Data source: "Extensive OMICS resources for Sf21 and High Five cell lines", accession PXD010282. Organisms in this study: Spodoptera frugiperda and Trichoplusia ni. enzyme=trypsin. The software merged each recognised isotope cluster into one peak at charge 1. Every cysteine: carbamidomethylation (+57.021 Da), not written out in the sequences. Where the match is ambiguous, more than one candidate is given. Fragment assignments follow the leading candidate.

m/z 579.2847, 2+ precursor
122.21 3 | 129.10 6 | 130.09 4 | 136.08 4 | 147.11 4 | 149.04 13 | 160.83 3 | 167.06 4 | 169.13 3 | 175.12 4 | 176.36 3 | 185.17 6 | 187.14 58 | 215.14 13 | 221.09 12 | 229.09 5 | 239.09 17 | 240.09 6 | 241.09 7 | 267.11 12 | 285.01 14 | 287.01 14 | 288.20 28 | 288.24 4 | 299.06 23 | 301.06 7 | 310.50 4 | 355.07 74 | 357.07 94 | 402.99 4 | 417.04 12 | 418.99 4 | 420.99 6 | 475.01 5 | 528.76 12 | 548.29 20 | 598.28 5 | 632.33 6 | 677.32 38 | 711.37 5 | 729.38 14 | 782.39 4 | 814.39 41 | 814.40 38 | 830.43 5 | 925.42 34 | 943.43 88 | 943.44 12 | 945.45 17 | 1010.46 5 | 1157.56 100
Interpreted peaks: 175.12 [y1], 187.14 [a2], 215.14 [b2], 288.20 [y2], 528.76 [y8++], 548.29 [y4], 677.32 [y5], 814.39 [y6], 925.42 [y7-H2O], 943.43 [y7], 1157.56 [prec]
What it could be:
1) TIEHEMELR - confident, 99%
Calculated mass: 1156.5547 Da | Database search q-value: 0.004 | Order not shown by the fragments: M6-E7